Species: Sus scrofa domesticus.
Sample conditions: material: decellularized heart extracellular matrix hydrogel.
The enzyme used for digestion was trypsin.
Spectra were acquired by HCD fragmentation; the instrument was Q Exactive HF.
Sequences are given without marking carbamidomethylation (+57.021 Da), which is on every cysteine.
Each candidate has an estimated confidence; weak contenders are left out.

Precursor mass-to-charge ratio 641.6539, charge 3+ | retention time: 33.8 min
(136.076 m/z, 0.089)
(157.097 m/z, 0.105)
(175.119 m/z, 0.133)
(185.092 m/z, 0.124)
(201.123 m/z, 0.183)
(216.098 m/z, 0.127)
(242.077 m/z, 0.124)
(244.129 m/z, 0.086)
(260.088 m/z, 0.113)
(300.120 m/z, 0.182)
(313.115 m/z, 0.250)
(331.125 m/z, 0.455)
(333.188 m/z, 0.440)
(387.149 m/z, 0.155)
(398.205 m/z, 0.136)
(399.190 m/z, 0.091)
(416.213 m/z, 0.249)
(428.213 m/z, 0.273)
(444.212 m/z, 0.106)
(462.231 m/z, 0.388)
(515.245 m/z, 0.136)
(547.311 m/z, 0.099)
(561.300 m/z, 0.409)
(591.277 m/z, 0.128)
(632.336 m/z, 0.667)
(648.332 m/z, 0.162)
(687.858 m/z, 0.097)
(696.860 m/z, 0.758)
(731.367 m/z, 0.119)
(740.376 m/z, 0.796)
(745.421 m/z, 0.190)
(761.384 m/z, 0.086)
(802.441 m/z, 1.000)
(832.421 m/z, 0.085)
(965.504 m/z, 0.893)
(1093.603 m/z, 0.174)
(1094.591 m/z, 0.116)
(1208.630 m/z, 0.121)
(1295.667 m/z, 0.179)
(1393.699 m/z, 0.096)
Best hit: AGSDISPSDKYGLAVEGTR (prob. 99%)
Mods: none; Elemental formula: C81H131N23O31; Monoisotopic mass: 1921.9381 Da; Cleavages seen: 15 of 18; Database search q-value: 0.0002; Precursor neutral mass: 1921.940 Da; Residues the ladder does not order: A1-S3, G17-T18
Matched peaks: 175.119 is y1; 333.188 is y3; 462.231 is y4; 561.300 is y5; 632.336 is y6; 745.421 is y7; 802.441 is y8; 965.504 is y9; 1093.603 is y10; 1208.630 is y11; 1295.667 is y12; 648.332 is y12++; 696.860 is y13++; 740.376 is y14++; 216.098 is b3; 331.125 is b4; 444.212 is b5; 731.367 is b15++; 687.858 is y13-H2O++; 313.115 is b4-H2O; 416.213 is a5; 157.097 is int SP-CO; 185.092 is int SP; 201.123 is int IS; 242.077 is int GSD-H2O; 244.129 is int DK; 260.088 is int GSD; 300.120 is int PSD; 387.149 is int SPSD; 428.213 is int PSDK; 591.277 is int PSDKY; 136.076 is imm(Y)